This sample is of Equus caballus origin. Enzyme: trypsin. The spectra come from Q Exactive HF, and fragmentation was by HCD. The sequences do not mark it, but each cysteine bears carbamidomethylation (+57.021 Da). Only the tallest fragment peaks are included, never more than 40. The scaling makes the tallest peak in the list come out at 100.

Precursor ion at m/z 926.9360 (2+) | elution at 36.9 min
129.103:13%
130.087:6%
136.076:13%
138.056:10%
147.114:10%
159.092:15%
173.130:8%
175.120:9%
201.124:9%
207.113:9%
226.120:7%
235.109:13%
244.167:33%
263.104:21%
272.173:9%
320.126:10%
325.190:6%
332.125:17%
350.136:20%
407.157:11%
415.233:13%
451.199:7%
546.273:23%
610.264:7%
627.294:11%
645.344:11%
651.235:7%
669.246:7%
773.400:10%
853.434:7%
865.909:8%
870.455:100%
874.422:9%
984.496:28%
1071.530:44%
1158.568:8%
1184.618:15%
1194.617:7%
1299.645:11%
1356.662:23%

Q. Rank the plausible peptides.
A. FDSFGDLSNPGAVMGNPK
Reliability: very strong
Runners-up: none found

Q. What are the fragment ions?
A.
y9 870.455
y11 1071.530
y2 244.167
y10 984.496
y5 546.273
y14 1356.662
b2 263.104
b3 350.136
b3-18 332.125
y12 1184.618
a2 235.109
y4 415.233
y1-18 129.103
y6 645.344
DSFG internal 407.157
y13 1299.645
y1 147.114
FGD internal 320.126
y8 773.400
LS internal 201.124
LS-28 internal 173.130
PGA internal 226.120
y9-17 853.434
y1-17 130.087
PGAV internal 325.190